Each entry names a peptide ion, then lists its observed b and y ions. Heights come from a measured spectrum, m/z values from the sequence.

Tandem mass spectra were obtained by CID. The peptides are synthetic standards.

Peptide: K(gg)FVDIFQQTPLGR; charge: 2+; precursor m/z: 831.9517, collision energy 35
345.224/3 "y3"
390.214/16 "b2"
432.734/3 "b6 2+"
442.277/85 "y4"
489.282/42 "b3"
543.325/49 "y5"
587.814/2 "y10 2+"
604.309/22 "b4"
671.383/34 "y6"
716.385/1 "b11 2+"
717.393/56 "b5"
799.442/48 "y7"
864.461/30 "b6"
946.510/100 "y8"
992.520/21 "b7"
1059.595/42 "y9"
1120.579/30 "b8"
1174.621/79 "y10"
1221.626/54 "b9"
1273.690/53 "y11"
1318.679/1 "b10"
1420.758/5 "y12"
1431.763/11 "b11"
1488.785/4 "b12"

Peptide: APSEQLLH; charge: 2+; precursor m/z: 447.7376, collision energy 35
156.077/11 "y1"
169.097/9 "b2"
256.129/2 "b3"
269.161/4 "y2"
363.693/9 "y6 2+"
382.245/8 "y3"
385.172/3 "b4"
412.219/100 "y7 2+"
510.303/10 "y4"
513.230/2 "b5"
626.314/2 "b6"
639.346/6 "y5"
726.378/32 "y6"
739.398/9 "b7"
823.431/2 "y7"

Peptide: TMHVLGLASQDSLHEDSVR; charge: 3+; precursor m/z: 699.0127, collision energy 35
233.095/1 "b2"
238.627/3 "y4 2+"
320.168/3 "b6 2+"
361.219/9 "y3"
370.154/20 "b3"
371.678/10 "y6 2+"
412.228/4 "b8 2+"
428.220/6 "y7 2+"
455.744/4 "b9 2+"
469.223/20 "b4"
471.736/9 "y8 2+"
476.246/6 "y4"
529.249/9 "y9 2+"
577.287/6 "b11 2+"
582.307/21 "b5"
593.278/11 "y10 2+"
605.289/11 "y5"
620.803/7 "b12 2+"
636.794/11 "y11 2+"
639.328/9 "b6"
672.313/39 "y12 2+"
677.345/23 "b13 2+"
728.855/13 "y13 2+"
742.348/16 "y6"
745.875/7 "b14 2+"
752.412/14 "b7"
757.366/79 "y14 2+"
810.396/4 "b15 2+"
813.908/100 "y15 2+"
823.449/9 "b8"
855.432/10 "y7"
863.442/53 "y16 2+"
867.909/13 "b16 2+"
910.482/6 "b9"
911.425/4 "b17 2+"
931.971/27 "y17 2+"
942.464/9 "y8"
960.960/3 "b18 2+"
997.492/6 "y18 2+"
1038.540/3 "b10"
1057.491/6 "y9"
1153.567/4 "b11"
1185.549/3 "y10"

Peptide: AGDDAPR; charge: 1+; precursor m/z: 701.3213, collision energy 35
272.172/9 "y2"
343.209/100 "y3"
430.157/3 "b5"
458.236/87 "y4"
573.263/5 "y5"

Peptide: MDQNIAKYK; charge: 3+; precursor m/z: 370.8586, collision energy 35
219.639/3 "y3 2+"
247.075/6 "b2"
310.176/2 "y2"
311.700/1 "y5 2+"
432.751/23 "y7 2+"
438.271/4 "y3"
482.731/3 "b8 2+"
489.176/4 "b4"
490.264/100 "y8 2+"
509.308/8 "y4"
602.260/1 "b5"

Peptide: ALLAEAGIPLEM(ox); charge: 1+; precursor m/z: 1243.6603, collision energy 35
505.233/100 "y4"
569.329/2 "b6"
618.317/3 "y5"
626.351/18 "b7"
675.338/6 "y6"
739.435/61 "b8"
746.375/5 "y7"
836.488/5 "b9"
875.418/4 "y8"
946.455/3 "y9"
949.572/8 "b10"
1059.539/3 "y10"
1078.614/18 "b11"

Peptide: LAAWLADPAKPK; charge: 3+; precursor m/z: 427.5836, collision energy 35
147.113/2 "y1"
185.128/14 "b2"
186.634/1 "y3 2+"
244.166/2 "y2"
256.166/4 "b3"
270.679/16 "y5 2+"
328.192/7 "y6 2+"
363.711/7 "y7 2+"
372.261/2 "y3"
420.253/9 "y8 2+"
442.245/4 "b4"
443.298/3 "y4"
513.293/16 "y9 2+"
519.293/1 "b10 2+"
540.350/12 "y5"
548.811/100 "y10 2+"
555.329/7 "b5"
567.819/4 "b11 2+"
584.330/23 "y11 2+"
626.366/2 "b6"
655.377/3 "y6"
726.414/3 "y7"
741.393/3 "b7"
839.499/2 "y8"

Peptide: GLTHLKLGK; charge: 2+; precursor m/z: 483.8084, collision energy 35
147.113/2 "y1"
171.113/10 "b2"
204.134/13 "y2"
205.113/1 "b4 2+"
272.160/8 "b3"
317.218/21 "y3"
348.232/36 "y6 2+"
382.245/4 "b7 2+"
398.756/100 "y7 2+"
409.219/17 "b4"
410.756/8 "b8 2+"
445.313/25 "y4"
455.298/9 "y8 2+"
522.303/33 "b5"
558.397/44 "y5"
650.398/20 "b6"
695.456/36 "y6"
763.482/19 "b7"
796.504/24 "y7"
820.504/21 "b8"

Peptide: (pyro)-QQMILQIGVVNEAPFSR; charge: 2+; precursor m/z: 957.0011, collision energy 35
371.138/12 "b3"
409.219/4 "y3"
460.235/3 "y8 2+"
484.222/30 "b4"
506.272/96 "y4"
509.769/4 "y9 2+"
538.280/2 "y10 2+"
577.309/43 "y5"
594.822/3 "y11 2+"
597.307/34 "b5"
658.852/4 "y12 2+"
706.352/18 "y6"
715.394/9 "y13 2+"
725.365/22 "b6"
771.936/5 "y14 2+"
820.395/71 "y7"
837.456/10 "y15 2+"
838.449/86 "b7"
895.471/38 "b8"
901.485/12 "y16 2+"
919.463/70 "y8"
994.539/49 "b9"
1018.532/14 "y9"
1075.553/100 "y10"
1093.607/58 "b10"
1188.637/28 "y11"
1207.650/6 "b11"
1316.696/17 "y12"
1336.693/34 "b12"
1407.730/44 "b13"
1429.780/13 "y13"
1542.864/1 "y14"
1651.851/2 "b15"
1738.883/3 "b16"

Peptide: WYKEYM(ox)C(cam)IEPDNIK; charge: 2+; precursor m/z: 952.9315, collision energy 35
350.150/5 "b2"
374.240/16 "y3"
478.245/4 "b3"
489.267/3 "y4"
568.260/8 "y9 2+"
586.320/100 "y5"
607.287/27 "b4"
660.275/2 "b9 2+"
714.313/2 "y11 2+"
715.362/31 "y6"
770.351/15 "b5"
778.360/90 "y12 2+"
823.337/5 "b12 2+"
828.446/13 "y7"
859.892/20 "y13 2+"
879.879/10 "b13 2+"
917.386/15 "b6"
988.477/24 "y8"
1077.417/4 "b7"
1135.512/24 "y9"
1190.501/26 "b8"
1298.576/36 "y10"
1319.543/81 "b9"
1416.596/1 "b10"
1427.618/34 "y11"
1531.623/18 "b11"
1555.713/9 "y12"
1645.666/4 "b12"
1758.750/5 "b13"

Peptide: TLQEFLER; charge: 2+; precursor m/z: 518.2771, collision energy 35
175.119/4 "y1"
215.139/22 "b2"
304.162/13 "y2"
343.198/6 "b3"
411.211/67 "y6 2+"
417.246/11 "y3"
467.753/5 "y7 2+"
472.240/9 "b4"
564.314/19 "y4"
619.309/5 "b5"
693.357/36 "y5"
732.393/7 "b6"
821.415/100 "y6"
861.435/5 "b7"

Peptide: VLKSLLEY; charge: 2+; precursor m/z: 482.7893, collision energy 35
182.081/50 "y1"
213.160/25 "b2"
311.124/11 "y2"
327.731/2 "b6 2+"
341.255/5 "b3"
392.252/14 "b7 2+"
424.208/12 "y3"
428.287/2 "b4"
537.292/2 "y4"
541.371/16 "b5"
624.324/11 "y5"
654.455/39 "b6"
752.419/98 "y6"
783.497/100 "b7"
865.503/9 "y7"